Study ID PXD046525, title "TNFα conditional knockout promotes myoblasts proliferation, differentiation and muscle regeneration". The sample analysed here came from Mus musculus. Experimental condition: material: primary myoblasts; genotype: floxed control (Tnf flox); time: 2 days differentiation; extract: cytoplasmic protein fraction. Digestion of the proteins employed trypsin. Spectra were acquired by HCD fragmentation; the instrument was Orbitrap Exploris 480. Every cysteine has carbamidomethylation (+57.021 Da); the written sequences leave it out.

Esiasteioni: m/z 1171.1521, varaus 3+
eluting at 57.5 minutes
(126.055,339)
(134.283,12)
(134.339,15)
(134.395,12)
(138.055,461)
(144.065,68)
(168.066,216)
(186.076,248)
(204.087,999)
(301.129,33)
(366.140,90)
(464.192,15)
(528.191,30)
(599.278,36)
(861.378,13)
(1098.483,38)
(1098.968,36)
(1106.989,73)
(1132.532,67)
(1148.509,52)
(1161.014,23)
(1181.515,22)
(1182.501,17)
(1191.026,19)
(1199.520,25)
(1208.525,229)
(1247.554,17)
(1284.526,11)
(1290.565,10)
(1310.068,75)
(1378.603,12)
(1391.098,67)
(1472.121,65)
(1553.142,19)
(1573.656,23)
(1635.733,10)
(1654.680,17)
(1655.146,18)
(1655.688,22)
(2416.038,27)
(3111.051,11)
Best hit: YHYN(+1298.48)GSLMDGTLFDSSYSR (90%)
Molecular formula: C147H219N29O68S; Calculated monoisotopic mass: 3510.4291 Da; Mass error: +1.5 ppm; Matched intensity: 80%; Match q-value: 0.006; Organism: Mus musculus; Residues the ladder does not order: Y1-H2, G5-L7, G10-L12, F13-D14, S15-R19
Explained peaks:
mz,ion
138.06,HexNAc fragment oxonium
144.07,HexNAc fragment oxonium
168.07,HexNAc-2H2O oxonium
186.08,HexNAc-H2O oxonium
204.09,HexNAc oxonium
301.13,b2
366.14,HexHexNAc oxonium
464.19,b3
528.19,Hex2HexNAc oxonium
599.28,y5
861.38,y7
1106.99,Y0(2+)
1132.53,y10
1208.53,Y1(2+)
1247.55,y11
1310.07,Y2(2+)
1378.60,y12
1391.10,Y3(2+)
1472.12,Y4(2+)
1553.14,Y5(2+)
1635.73,y15
2416.04,Y1